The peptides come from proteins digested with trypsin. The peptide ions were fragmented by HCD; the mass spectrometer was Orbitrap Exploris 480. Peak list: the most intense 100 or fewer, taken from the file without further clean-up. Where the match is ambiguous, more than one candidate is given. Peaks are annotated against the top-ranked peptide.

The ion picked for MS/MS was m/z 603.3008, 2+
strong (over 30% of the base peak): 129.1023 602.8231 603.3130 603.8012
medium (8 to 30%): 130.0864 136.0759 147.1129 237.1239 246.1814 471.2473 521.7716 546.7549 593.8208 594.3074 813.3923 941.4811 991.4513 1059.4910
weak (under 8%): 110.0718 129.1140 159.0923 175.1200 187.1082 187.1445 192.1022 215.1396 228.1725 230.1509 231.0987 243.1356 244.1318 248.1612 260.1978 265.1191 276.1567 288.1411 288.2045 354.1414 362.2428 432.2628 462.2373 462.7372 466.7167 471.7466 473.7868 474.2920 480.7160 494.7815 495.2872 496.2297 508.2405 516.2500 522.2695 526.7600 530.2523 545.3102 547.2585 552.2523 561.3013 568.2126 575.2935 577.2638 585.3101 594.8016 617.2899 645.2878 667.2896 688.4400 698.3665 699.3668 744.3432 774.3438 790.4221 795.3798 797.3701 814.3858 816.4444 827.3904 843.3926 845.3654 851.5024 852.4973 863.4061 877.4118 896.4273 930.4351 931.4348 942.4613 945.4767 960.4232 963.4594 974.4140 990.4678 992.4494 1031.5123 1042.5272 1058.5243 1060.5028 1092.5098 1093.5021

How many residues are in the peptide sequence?
Length: 9 residues.

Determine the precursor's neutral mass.
Applying (m/z − 1.00728) × 2 yields 1204.587 Da.

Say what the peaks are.
m/z 129.1023: y1-H2O
m/z 147.1129: y1
m/z 521.7716: y8^2
m/z 471.2473: y7^2
m/z 130.0864: y1-NH3
m/z 941.4811: y7
m/z 813.3923: y6
m/z 136.0759: imm(Y)
m/z 237.1239: a2
m/z 1059.4910: b8
m/z 246.1814: y2
m/z 960.4232: b7
m/z 698.3665: y5
m/z 432.2628: y3
m/z 1042.5272: y8
m/z 795.3798: y6-H2O
m/z 522.2695: y8^2 M+1
m/z 774.3438: b6
m/z 265.1191: b2
m/z 480.7160: b7^2
m/z 471.7466: y7^2 M+1
m/z 110.0718: imm(H)
m/z 1060.5028: b8 M+1
m/z 508.2405: b4
m/z 462.2373: y7-H2O^2
m/z 561.3013: y4
m/z 230.1509: int TK
m/z 159.0923: imm(W)
m/z 228.1725: y2-H2O
m/z 699.3668: y5 M+1
m/z 530.2523: b8^2
m/z 462.7372: y7-H2O^2 M+1
m/z 568.2126: int DHEW
m/z 244.1318: int KD

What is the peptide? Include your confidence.
YTKDHEWVK (0.99)
Looks chimeric with: DTHYNLVSKK [z=2] - b3 354.1414, y3 362.2428, y6 688.4400, y7 851.5024, b8 930.4351, b9 1058.5243